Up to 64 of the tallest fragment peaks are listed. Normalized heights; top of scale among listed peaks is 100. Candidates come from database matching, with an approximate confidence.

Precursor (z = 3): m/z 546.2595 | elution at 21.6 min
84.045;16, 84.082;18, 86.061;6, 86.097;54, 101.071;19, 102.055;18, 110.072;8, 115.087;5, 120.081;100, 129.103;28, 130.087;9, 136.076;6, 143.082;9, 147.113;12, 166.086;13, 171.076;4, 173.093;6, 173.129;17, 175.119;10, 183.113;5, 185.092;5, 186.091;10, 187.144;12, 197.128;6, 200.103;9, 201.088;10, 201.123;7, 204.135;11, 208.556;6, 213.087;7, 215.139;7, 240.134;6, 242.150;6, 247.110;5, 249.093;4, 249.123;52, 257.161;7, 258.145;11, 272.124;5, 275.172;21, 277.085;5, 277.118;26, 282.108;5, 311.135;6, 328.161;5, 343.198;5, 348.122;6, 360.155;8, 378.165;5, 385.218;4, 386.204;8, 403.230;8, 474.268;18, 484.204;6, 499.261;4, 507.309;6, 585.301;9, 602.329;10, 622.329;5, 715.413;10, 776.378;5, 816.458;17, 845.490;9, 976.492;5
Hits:
  M[+15.9949]EAAEISLEEKDQK (confidence 90%)
Modified residues: oxidation on M1 | Chemical formula: C67H113N17O28S | Theoretical neutral mass: 1635.7662 Da | Precursor error: -5.8 ppm | Matched intensity: 33% | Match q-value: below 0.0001 | Residues the ladder does not order: M1-E2, A4-I6, S7-L8, E9-D12
Peak assignments:
imm E-H2O 84.045
imm K-NH3 84.082
imm L/I 86.097
imm Q 101.071
imm E 102.055
y(1)-H2O 129.103
y(1)-NH3 130.087
y(1) 147.113
b(2)-CH4SO 213.087
a(2) 249.093
y(2)-H2O 257.161
y(2)-NH3 258.145
y(2) 275.172
b(2) 277.085
b(3) 348.122
b(5)-CH4SO 484.204
y(6) 776.378
y(8) 976.492
Probable second peptide in the scan: FETLQAQAGK, 2+, precursor 546.79. Ions: y(2) 204.135, b(2) 277.118, b(3) 378.165, y(4) 403.230, y(5) 474.268, y(6) 602.329, y(7) 715.413, y(8) 816.458

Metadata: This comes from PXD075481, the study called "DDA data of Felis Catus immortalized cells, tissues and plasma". This one is from Felis catus. Peptides were generated by digestion with trypsin. Instrument and fragmentation method: Q Exactive HF, HCD.